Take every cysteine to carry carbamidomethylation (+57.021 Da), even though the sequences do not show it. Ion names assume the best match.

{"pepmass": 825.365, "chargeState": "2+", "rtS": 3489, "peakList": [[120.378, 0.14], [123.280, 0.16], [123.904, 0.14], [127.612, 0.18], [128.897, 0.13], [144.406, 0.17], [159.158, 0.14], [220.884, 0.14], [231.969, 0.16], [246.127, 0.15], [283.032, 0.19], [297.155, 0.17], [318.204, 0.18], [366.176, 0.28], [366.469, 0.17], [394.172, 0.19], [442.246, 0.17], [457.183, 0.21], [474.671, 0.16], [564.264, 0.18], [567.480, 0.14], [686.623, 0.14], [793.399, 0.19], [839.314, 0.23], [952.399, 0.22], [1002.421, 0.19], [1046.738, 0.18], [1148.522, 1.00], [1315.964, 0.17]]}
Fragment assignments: 564.264 y(5), 839.314 y(7), 952.399 y(8), 1148.522 y(10), 793.399 b(8)-H2O
Proposed peptide: GGNCLPVICDSTNDK [probable]
Matched intensity: 31%
Backbone bonds with an ion: 4 of 14
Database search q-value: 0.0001
Protein match: Dehydrogenase/reductase (SDR family) member 1 (DHRS1, A0A671XF69)
Observed mass: 1648.715 Da
Order not fixed by the main ion series: G1-L5, P6-V7, C9-D10, S11-K15

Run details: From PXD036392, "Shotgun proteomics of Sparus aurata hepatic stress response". The sample material stems from Sparus aurata. Conditions of this sample: material: liver; trial: net handling; time: 45 days. The proteins underwent trypsin digestion. The peptides were measured on Q Exactive.